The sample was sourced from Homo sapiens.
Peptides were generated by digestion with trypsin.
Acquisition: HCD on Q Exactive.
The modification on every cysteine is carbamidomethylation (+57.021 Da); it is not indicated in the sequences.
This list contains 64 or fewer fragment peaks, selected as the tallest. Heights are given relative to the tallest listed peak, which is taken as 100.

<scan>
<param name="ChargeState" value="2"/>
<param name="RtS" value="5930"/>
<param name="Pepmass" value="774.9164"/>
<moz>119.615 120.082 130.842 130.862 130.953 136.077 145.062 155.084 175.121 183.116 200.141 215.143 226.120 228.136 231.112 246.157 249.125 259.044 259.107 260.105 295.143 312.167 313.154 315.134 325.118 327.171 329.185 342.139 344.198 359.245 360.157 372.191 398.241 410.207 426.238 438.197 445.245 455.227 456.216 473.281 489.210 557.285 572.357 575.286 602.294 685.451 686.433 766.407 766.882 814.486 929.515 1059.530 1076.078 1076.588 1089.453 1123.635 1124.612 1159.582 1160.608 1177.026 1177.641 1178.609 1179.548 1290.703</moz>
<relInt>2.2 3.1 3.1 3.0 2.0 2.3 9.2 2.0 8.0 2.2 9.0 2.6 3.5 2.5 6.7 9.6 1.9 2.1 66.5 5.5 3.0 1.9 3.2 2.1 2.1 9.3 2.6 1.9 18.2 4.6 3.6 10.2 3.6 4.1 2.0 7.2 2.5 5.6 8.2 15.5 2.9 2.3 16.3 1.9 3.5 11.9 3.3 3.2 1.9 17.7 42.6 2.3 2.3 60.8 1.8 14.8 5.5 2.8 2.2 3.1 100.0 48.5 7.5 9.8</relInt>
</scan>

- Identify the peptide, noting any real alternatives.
  1) SGNITFDEIVNIAR: 99%

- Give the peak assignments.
  Imm-F at 120.082, b(2) at 145.062, y(1) at 175.121, internal NI-28 at 200.141, internal IT at 215.143, internal NI at 228.136, a(3) at 231.112, y(2) at 246.157, internal TF at 249.125, b(3) at 259.107, internal NIT at 329.185, a(4) at 344.198, y(3) at 359.245, b(4) at 372.191, internal VNIA at 398.241, b(5)-18 at 455.227, b(5)-17 at 456.216, y(5) at 572.357, b(6)-18 at 602.294, y(7) at 814.486, y(8) at 929.515, y(9) at 1076.588, y(10)-17 at 1160.608, y(10) at 1177.641

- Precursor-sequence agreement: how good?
  Compared with the calculated m/z (774.9045), the error amounts to +15.4 ppm.